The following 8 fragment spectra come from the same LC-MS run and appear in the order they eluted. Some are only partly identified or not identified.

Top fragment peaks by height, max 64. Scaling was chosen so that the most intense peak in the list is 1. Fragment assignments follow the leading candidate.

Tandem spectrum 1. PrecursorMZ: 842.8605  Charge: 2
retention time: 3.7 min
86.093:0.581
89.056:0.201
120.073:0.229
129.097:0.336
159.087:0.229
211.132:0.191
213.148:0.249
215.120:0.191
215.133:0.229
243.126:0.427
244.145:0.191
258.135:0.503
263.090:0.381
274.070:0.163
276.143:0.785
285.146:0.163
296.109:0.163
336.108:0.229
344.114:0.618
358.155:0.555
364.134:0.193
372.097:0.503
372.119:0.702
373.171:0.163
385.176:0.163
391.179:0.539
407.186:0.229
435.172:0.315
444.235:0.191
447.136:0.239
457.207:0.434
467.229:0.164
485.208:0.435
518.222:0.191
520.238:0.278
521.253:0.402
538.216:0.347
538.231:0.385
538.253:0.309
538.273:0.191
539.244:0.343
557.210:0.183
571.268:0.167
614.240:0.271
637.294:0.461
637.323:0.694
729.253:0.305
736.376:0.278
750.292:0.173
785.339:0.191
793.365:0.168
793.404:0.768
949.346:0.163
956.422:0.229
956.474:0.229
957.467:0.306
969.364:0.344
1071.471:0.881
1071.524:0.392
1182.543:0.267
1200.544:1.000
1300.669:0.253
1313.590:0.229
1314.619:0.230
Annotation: y3 391.179; y4 538.253; y5 637.323; y6 736.376; y7 793.404; y8 956.474; y9 1071.471; y10 1200.544; b3 372.119; b4 485.208; b5 614.240; b8 949.346; y3-H2O 373.171; y4-H2O 520.238; y10-H2O 1182.543; a4 457.207
Sequences that fit:
#1 C[Pyro-carbamidomethyl]EVLEDYGVVFDEK, 0.70

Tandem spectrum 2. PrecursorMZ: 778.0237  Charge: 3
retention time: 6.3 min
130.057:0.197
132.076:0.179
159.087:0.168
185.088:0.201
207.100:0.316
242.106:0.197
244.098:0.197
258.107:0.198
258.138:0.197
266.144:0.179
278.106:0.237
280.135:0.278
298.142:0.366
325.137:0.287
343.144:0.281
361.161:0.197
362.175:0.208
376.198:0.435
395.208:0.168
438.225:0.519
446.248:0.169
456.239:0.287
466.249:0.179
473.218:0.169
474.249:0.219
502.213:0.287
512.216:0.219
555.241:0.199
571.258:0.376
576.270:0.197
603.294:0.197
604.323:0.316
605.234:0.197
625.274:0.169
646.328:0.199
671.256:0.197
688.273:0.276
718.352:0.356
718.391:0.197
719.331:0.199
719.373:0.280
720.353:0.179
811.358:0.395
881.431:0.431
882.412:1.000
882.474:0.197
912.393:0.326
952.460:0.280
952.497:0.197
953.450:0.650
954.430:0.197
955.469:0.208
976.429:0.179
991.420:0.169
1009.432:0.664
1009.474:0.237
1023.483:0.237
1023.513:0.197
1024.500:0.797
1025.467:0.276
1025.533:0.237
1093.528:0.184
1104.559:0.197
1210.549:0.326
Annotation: y5 604.323; y7 882.412; y8 953.450; y9 1024.500; y10 1210.549; b4 361.161; b5 474.249; y2-NH3 258.138; b5-H2O 456.239
Sequences that fit:
#1 SATTLFGSGWNWAAYN[Deamidated]LDTQK, 0.85

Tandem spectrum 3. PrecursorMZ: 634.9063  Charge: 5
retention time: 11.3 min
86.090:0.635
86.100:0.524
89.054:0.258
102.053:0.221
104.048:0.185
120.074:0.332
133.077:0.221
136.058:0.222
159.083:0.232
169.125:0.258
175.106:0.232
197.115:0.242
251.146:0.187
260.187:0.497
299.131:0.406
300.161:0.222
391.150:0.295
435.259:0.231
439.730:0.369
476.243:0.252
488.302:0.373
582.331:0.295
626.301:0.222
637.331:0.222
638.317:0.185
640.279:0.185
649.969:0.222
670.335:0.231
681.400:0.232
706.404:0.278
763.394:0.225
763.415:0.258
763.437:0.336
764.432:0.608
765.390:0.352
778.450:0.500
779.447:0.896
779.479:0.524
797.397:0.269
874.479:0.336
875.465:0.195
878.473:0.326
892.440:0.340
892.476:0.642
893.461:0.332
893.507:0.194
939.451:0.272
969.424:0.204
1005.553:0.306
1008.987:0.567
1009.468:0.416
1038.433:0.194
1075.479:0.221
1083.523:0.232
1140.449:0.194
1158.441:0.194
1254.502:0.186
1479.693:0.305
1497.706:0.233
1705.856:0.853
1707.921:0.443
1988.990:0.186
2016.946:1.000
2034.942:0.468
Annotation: y4 488.302; y6 706.404; y7 763.437; y8 892.476; y9 1005.553; b6 637.331; b7 765.390; b8 878.473; b14 1497.706; b17^3 626.301; b18^3 649.969; b19 2034.942; b20^2 1083.523; y8-H2O 874.479; y8-NH3 875.465; b14-H2O 1479.693; b19-H2O 2016.946; b19-H2O^2 1008.987; b19-NH3^2 1009.468; imm. E 102.053
Sequences that fit:
#1 [Carbamidomethyl]-KGVSAHQITTGEAC[Carbamidomethyl]HLEASMIEGAFDLLK, 0.15
#2 KGVSAH[Carbamidomethyl]QITTGEAC[Carbamidomethyl]HLEASMIEGAFDLLK, 0.15
#3 K[Carbamidomethyl]GVSAHQITTGEAC[Carbamidomethyl]HLEASMIEGAFDLLK, 0.05
Too few site-determining ions to place the modification firmly.

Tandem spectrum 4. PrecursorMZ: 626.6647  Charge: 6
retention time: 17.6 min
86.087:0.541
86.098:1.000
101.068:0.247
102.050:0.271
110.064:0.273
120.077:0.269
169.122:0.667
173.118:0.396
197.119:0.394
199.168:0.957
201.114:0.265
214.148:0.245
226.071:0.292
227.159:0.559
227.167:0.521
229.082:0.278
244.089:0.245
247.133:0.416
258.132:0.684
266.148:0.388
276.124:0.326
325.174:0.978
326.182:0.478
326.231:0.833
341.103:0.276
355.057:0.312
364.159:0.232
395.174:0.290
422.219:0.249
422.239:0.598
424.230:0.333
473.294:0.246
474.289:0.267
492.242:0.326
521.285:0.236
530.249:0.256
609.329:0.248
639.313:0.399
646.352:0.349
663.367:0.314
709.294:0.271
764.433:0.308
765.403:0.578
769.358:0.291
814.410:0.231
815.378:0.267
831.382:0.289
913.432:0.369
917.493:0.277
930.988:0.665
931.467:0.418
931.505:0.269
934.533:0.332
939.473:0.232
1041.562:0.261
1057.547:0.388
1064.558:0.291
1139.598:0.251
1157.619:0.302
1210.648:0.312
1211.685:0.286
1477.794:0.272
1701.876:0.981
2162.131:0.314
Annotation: y3 422.239; y6 764.433; y8 934.533; y10 1210.648; y14 1701.876; b10 1157.619; y5-NH3 646.352; b10-H2O 1139.598; imm. L/I 86.098
Sequences that fit:
#1 LIVFLNENN[Deamidated]VPVQLTSISAPEHKFEGLTQIFQK, 0.20
#2 LIVFLNEN[Deamidated]NVPVQLTSISAPEHKFEGLTQIFQK, 0.15
#3 LIVFLN[Deamidated]ENNVPVQLTSISAPEHKFEGLTQIFQK, 0.15
Too few site-determining ions to place the modification firmly.

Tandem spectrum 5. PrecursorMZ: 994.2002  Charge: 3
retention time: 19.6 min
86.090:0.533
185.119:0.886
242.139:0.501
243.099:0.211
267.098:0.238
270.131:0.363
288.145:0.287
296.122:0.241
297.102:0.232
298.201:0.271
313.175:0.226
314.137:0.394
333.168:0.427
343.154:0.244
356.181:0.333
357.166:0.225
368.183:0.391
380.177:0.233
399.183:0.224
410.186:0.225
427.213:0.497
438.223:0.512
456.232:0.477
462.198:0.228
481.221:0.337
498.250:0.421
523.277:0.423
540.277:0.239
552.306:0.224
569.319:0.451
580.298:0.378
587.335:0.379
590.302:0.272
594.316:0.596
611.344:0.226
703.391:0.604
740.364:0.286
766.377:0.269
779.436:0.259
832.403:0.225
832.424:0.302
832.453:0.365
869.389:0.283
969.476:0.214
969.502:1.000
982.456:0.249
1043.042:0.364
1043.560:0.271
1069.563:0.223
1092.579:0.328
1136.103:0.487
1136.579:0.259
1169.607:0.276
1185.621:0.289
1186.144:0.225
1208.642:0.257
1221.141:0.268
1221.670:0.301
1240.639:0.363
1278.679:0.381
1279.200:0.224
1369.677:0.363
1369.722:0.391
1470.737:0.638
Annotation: y2 333.168; y4 590.302; y5 703.391; y6 832.424; y7 969.502; y9 1169.607; y10 1240.639; y11 1369.677; y12 1470.737; y18^2 1043.042; y19^2 1092.579; y20^2 1136.103; y21^2 1185.621; y22^2 1221.141; b6 611.344; b5-NH3 523.277; b6-NH3 594.316; b8-H2O 779.436
Sequences that fit:
#1 IALQNAVSVSSLLLTTEATVHEIKEE[Carbamidomethyl]K, 0.20
#2 IALQNAVSVSSLLLTTEATVHEIK[Carbamidomethyl]EEK, 0.10
#3 IALQNAVSVSSLLLTTEATVHEIKE[Carbamidomethyl]EK, 0.05
Too few site-determining ions to place the modification firmly.

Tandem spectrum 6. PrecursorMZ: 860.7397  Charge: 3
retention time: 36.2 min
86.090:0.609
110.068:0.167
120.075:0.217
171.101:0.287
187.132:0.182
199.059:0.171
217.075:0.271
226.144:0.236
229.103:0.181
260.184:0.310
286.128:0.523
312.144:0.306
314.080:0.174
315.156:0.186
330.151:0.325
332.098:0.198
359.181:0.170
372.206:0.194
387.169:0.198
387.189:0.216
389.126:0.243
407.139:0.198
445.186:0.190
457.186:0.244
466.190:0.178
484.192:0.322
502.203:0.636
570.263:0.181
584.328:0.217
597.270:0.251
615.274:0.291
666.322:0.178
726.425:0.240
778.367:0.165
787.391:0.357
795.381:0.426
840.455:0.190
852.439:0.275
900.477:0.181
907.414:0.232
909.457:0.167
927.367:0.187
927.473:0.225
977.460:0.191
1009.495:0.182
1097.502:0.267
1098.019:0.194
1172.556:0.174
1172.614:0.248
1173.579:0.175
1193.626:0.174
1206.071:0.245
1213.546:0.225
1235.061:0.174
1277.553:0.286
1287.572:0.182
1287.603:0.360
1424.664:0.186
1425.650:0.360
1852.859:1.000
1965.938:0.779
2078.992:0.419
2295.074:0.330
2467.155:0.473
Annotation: y6 795.381; y10 1287.603; y11 1424.664; y15 1852.859; y16 1965.938; y17 2078.992; y19 2295.074; y21 2467.155; b4 387.189; y3-NH3 372.206; y6-NH3 778.367; GDTD internal 389.126; imm. H 110.068
Sequences that fit:
#1 LGDTDLIAEVEHDYTIYGE[Carbamidomethyl]ELK, 0.20
#2 LGDTDLIAEVEHDYTIYGEE[Carbamidomethyl]LK, 0.15
Too few site-determining ions to place the modification firmly.

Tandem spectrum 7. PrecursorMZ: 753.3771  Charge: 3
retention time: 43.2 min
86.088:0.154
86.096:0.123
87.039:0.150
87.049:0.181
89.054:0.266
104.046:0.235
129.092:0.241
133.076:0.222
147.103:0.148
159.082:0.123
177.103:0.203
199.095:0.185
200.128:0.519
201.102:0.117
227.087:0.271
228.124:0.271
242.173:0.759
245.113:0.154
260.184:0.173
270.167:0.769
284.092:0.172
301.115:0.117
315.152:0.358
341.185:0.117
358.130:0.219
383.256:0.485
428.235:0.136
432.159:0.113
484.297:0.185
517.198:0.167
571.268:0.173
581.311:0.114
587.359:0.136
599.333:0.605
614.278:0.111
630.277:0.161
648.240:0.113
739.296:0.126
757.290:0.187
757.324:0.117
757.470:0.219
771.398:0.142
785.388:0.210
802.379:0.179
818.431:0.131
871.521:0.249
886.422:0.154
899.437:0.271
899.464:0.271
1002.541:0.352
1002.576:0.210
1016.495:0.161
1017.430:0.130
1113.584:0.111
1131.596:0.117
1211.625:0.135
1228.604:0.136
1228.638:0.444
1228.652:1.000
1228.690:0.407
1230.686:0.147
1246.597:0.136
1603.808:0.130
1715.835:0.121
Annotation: y7 757.470; y8 871.521; y9 1002.576; y10 1131.596; y11 1228.652; b3 383.256; b5 599.333; b7 899.464; y10-H2O 1113.584; y11-NH3 1211.625; TDWN internal 517.198; imm. L/I 86.096
Sequences that fit:
#1 [Carbamidomethyl]-VLITDWNMPEMNGLDLVIK, 0.40

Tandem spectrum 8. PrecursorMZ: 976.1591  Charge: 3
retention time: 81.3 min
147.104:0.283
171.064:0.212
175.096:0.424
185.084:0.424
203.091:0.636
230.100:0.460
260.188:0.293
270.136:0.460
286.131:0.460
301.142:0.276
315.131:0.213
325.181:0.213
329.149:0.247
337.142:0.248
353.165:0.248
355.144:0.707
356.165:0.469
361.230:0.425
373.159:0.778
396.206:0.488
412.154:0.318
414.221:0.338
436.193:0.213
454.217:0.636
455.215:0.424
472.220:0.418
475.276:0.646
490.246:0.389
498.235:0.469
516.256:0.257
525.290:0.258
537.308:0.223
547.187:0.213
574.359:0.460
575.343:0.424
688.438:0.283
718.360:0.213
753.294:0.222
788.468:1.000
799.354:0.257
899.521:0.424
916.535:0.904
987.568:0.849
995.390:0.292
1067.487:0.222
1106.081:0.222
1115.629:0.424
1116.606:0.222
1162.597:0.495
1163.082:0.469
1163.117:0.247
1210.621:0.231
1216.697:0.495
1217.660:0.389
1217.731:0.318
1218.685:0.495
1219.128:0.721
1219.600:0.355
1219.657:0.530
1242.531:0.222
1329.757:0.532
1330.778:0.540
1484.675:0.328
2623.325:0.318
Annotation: y4 475.276; y5 574.359; y7 788.468; y8 916.535; y9 987.568; y10 1115.629; y11 1216.697; y12 1329.757; y21^2 1162.597; y22^2 1219.128; y24 2623.325; b5 490.246; b7 718.360; b12 1242.531; b14 1484.675; y8-NH3 899.521; y22-NH3^2 1210.621
Sequences that fit:
#1 TTTSVIDTTNDAQNLLTQAQTIVNTLK + a sodium ion in place of a proton (+21.982 Da) (site open), 0.40

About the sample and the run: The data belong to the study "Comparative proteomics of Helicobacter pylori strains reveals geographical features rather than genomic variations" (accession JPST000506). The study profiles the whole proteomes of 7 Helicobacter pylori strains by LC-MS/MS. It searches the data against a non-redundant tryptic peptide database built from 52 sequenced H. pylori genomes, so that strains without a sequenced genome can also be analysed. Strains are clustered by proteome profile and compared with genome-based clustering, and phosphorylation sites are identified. Sample conditions: organism: Helicobacter pylori. Proteins were digested with trypsin.